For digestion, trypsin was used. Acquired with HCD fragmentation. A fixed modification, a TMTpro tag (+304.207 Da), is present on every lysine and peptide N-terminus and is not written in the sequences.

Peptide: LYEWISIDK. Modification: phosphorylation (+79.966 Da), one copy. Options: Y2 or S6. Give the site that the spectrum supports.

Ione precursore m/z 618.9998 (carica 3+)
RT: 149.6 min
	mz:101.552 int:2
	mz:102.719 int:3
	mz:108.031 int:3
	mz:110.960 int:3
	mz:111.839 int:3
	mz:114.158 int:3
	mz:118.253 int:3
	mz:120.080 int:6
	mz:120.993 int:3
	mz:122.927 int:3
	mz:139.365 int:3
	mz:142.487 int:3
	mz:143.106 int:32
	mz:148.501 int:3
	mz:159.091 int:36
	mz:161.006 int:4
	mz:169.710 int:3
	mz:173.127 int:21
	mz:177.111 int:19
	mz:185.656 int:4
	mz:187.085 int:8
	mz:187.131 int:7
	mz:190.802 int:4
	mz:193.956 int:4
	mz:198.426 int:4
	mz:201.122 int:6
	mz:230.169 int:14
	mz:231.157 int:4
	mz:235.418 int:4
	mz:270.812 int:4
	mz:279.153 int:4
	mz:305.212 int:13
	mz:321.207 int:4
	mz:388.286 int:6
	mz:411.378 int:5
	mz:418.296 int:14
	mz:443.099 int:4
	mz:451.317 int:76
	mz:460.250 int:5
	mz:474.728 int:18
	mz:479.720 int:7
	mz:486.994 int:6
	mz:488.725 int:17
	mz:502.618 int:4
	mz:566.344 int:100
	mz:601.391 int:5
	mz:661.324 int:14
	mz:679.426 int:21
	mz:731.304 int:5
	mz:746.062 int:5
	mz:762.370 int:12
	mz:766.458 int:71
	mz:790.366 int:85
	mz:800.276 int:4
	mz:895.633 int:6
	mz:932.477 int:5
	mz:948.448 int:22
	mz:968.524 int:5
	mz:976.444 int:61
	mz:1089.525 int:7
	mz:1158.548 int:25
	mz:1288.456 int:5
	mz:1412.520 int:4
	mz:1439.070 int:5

Y2 is the modified position, so the peptide reads LY[Phospho]EWISIDK. ion(s): y(4) at 766.458, b(3) at 790.366 and b(4) at 976.444 | fits: Y2 | does not fit: S6.

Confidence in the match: firm, 99%
Annotation: y(1) +K (451.317) | y(2) +D (566.344) | y(3) +I (679.426) | y(4) +S (766.458) | b(1) +L (418.296) | b(2) +Y[Phospho] (661.324) | b(3) +E (790.366) | b(4) +W (976.444) | b(5) +I (1089.525) | b(6)-H2O (1158.548) | a(3) (762.370) | a(4) (948.448) | int IS-CO (173.127) | int IS (201.122) | immonium W (159.091) | tag ion (305.212)